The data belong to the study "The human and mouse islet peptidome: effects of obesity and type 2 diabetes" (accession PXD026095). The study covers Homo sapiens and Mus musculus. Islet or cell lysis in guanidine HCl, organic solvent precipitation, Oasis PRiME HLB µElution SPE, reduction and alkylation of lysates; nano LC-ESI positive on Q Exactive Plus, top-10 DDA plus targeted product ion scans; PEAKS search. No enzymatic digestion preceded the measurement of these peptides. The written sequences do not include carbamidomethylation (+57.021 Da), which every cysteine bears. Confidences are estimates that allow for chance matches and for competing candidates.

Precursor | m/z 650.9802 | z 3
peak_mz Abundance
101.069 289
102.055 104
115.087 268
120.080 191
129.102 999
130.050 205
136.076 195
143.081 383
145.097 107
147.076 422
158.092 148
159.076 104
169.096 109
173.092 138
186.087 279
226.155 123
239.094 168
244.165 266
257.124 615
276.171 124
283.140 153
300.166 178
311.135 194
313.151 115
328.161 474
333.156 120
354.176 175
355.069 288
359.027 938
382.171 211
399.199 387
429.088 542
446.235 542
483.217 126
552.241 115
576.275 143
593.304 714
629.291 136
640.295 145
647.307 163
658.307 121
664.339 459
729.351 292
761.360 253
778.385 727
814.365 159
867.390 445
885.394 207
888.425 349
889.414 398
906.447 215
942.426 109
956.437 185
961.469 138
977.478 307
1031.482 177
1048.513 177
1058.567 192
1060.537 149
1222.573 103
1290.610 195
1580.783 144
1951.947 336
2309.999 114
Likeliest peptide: AANAASTAASSAAQNAFKGNQ, probability 99%
Elemental formula: C79H127N27O31
Precursor mass error: -0.2 ppm
Intensity explained: 57%
Backbone bonds with an ion: 14 of 20
Species: Homo sapiens
Peak assignments:
778.39 → y7+
593.30 → y5+
257.12 → b3+
446.24 → y4+
328.16 → b4+
664.34 → y6+
147.08 → y1+
889.41 → y8-NH3+
399.20 → b5+
143.08 → b2+
977.48 → y9+
729.35 → b9+
101.07 → Q immonium
186.09 → internal AN
115.09 → a2+
761.36 → y7-NH3+
906.45 → y8+
382.17 → b5-NH3+
130.05 → y1-NH3+
311.14 → b4-NH3+
120.08 → F immonium
956.44 → b12-H2O+
300.17 → a4+
1048.51 → y10+
1031.48 → y10-NH3+
647.31 → y13++
158.09 → internal AN-CO
576.28 → y5-NH3+
173.09 → internal TA
276.17 → internal FK
333.16 → internal NAF
145.10 → internal TA-CO
159.08 → internal AS
1222.57 → y12+